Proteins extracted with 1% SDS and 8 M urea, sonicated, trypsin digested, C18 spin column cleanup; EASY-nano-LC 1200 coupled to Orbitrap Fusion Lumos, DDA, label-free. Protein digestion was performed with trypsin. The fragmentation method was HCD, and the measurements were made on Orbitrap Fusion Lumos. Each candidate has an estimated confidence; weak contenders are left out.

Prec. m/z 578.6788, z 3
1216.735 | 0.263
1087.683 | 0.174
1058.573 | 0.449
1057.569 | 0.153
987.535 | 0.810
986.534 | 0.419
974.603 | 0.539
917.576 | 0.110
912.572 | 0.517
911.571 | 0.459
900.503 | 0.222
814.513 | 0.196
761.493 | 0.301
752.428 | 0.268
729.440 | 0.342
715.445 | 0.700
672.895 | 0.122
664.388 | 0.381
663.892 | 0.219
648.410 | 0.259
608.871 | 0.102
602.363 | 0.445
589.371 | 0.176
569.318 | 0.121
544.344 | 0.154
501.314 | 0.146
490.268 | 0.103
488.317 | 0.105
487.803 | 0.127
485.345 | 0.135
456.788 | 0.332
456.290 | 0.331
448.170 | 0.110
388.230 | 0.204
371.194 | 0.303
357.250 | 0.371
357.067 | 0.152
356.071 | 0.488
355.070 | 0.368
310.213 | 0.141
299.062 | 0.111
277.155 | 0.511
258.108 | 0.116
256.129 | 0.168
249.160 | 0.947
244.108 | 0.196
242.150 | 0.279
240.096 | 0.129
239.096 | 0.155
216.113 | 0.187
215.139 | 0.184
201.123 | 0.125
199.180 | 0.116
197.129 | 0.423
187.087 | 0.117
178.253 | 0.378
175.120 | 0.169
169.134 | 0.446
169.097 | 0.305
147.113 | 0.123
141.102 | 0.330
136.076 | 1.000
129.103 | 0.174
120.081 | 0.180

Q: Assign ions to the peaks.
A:
- 129.10: y1-H2O+
- 136.08: Y immonium
- 147.11: y1+
- 249.16: a2+
- 277.16: b2+
- 357.25: y3+
- 371.19: internal-LQE
- 485.35: y4+
- 487.80: y9++
- 544.34: y10++
- 608.87: y11++
- 648.41: y5+
- 663.89: y12-H2O++
- 664.39: y12-NH3++
- 672.90: y12++
- 729.44: y13++
- 761.49: y6+
- 917.58: y8+
- 974.60: y9+
- 1087.68: y10+
- 1216.74: y11+

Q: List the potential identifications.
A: YLLQEIGGVIYKPLK
Probability correct: 0.99
Probably mixed in: GWPVLTIVGGR [z=2] - y1+ 175.12, b2+ 244.11, y4+ 388.23, y5+ 501.31, y6+ 602.36, y7+ 715.45, y8+ 814.51, y9+ 911.57